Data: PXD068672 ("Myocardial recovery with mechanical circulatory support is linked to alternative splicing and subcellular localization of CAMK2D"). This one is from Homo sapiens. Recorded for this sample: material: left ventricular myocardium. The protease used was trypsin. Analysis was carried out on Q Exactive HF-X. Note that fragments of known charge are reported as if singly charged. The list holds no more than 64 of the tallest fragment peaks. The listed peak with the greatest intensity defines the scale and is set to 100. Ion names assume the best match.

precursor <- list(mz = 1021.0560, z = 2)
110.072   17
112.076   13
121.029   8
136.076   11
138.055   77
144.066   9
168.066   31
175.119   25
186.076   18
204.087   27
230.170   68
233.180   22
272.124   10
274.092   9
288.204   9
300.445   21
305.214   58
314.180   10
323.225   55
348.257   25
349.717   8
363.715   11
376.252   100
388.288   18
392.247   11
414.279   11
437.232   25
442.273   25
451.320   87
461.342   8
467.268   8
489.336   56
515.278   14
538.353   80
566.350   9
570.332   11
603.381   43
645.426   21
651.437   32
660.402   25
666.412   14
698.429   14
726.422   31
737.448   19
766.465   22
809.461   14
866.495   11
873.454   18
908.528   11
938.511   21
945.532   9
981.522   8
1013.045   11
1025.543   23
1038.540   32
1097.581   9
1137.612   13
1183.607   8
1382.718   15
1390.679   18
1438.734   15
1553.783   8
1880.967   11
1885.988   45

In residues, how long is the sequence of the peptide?
The peptide has 15 residues.

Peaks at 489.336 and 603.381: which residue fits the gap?
The gap comes to 114.045. The residue that fits is asparagine (N), residue mass 114.043.

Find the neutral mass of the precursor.
2040.097 Da, which is the difference m/z − 1.00728 multiplied by 2.

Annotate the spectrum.
451.320 → y1 +K(tmtpro)
538.353 → y2 +S
651.437 → y3 +I
766.465 → y4 +D
938.511 → y6 +GD
1025.543 → y7 +S
1183.607 → y9 +SA
1438.734 → y12 +GPT
376.252 → b1 +(tmtpro)-A
489.336 → b2 +I
603.381 → b3 +N
660.402 → b4 +G
945.532 → b7 +PTS
1390.679 → b12
348.257 → a1
461.342 → a2
305.214 → intact tag

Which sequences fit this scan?
  (tmtpro)-AINGPTSASGDDISK(tmtpro) 0.99

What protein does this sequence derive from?
RNA-binding protein FXR1 (FXR1, P51114), residues 579 to 593.

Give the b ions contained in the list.
b1, b2, b3, b4, b7 and b12.